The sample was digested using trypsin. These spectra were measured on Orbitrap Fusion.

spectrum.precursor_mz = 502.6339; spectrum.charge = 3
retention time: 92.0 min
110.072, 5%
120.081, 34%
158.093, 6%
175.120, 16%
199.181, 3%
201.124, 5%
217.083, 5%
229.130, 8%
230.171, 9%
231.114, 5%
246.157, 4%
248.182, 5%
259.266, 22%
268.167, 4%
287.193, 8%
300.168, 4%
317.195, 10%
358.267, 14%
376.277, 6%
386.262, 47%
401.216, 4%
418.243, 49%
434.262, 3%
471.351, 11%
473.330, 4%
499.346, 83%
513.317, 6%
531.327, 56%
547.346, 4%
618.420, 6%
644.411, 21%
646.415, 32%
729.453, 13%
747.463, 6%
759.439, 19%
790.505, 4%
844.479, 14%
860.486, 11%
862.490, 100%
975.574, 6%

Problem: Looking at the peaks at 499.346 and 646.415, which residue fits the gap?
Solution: Observed 147.069, residue mass 147.068, matched to phenylalanine (F).

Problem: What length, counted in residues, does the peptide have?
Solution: 12 residues.

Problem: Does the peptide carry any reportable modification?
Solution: Yes, the peptide is modified: a TMT 6/10/11-plex tag on the N-terminus.

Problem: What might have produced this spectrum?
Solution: [TMT6plex]-GVIFTDILTAAR
Conf.: firm
Other candidates: none

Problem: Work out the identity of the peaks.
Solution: 120.081 is immonium F, 158.093 is y1-NH3, 175.120 is y1, 217.083 is int. TD, 229.130 is y2-NH3, 230.171 is tag ion, 246.157 is y2, 287.193 is b1, 300.168 is y3-NH3, 317.195 is y3, 358.267 is a2, 386.262 is b2, 401.216 is y4-NH3, 418.243 is y4, 471.351 is a3, 499.346 is b3, 513.317 is y5-H2O, 531.327 is y5, 618.420 is a4, 644.411 is y6, 646.415 is b4, 729.453 is b5-H2O, 747.463 is b5, 759.439 is y7, 844.479 is b6-H2O, 860.486 is y8, 862.490 is b6, 975.574 is b7